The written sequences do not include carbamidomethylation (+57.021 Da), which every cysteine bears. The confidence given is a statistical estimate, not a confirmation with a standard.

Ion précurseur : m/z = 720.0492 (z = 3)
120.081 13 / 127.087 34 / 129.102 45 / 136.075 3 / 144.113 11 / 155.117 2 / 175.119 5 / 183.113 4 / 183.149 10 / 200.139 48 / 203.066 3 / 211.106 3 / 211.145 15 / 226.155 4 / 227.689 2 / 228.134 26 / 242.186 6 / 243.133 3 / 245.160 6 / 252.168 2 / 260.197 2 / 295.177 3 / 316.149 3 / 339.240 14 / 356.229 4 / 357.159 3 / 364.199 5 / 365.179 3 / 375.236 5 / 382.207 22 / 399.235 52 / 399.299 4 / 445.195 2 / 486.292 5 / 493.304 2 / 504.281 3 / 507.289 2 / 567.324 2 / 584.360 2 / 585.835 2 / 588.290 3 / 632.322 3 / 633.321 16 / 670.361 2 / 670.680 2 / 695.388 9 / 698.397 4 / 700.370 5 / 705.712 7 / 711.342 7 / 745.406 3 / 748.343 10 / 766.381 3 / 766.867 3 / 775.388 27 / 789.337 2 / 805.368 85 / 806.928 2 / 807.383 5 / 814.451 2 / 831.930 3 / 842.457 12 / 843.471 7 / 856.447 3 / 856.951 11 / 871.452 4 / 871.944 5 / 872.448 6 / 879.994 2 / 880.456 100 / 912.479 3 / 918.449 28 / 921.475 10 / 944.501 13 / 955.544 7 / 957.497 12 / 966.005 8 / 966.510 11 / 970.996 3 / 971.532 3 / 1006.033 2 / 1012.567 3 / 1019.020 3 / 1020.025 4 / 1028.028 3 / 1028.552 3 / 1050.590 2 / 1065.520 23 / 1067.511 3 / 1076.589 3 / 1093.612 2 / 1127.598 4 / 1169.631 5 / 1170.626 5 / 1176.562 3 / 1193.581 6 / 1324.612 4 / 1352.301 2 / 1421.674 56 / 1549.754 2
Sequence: NLK[+43.0058]PIKPMQFLGDEETVR
Confidence: 90%
Mods: carbamylation on K3
Error: +0.3 ppm
Intensity explained: 69%
From protein: Phosphoglycerate mutase 1 (PGAM1, P18669)
Location: 223-240
Protein's organism: Homo sapiens
Labelled peaks:
175.119	y(1)
375.236	y(3)
504.281	y(4)
633.321	y(5)
748.343	y(6)
805.368	y(7)
918.449	y(8)
1065.520	y(9)
1193.581	y(10)
1324.612	y(11)
1421.674	y(12)
711.342	y(12)++
1549.754	y(13)
775.388	y(13)++
831.930	y(14)++
880.456	y(15)++
966.005	y(16)++
228.134	b(2)
399.235	b(3)
1093.612	b(9)
1176.562	y(10)-NH3
588.290	y(10)-H2O++
766.381	y(13)-H2O++
766.867	y(13)-NH3++
871.452	y(15)-H2O++
871.944	y(15)-NH3++
957.497	y(16)-NH3++
211.106	b(2)-NH3
382.207	b(3)-NH3
1076.589	b(9)-NH3
200.139	a(2)
183.149	int(PI-CO)
211.145	int(PI)
226.155	int(KP)
242.186	int(IK)
339.240	int(PIK)
357.159	int(PMQ)
695.388	int(PIKPMQ)
120.081	immonium F
872.448	y(15)-NH3++ 13C
966.510	y(16)++ 13C

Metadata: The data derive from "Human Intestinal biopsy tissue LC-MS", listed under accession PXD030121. The sample comes from Homo sapiens. Proteomic analysis of colon biopsy tissue from ulcerative colitis patients, comparing responders and non-responders to infliximab, and severe versus mild disease without infliximab history. The aim is to identify candidate drug targets and predictors of non-response to infliximab. Sample conditions: material: colon biopsy tissue; clinical group: severe ulcerative colitis; treatment: none (no infliximab history). Digestion: trypsin. The spectra come from Orbitrap Exploris 480, and fragmentation was by HCD.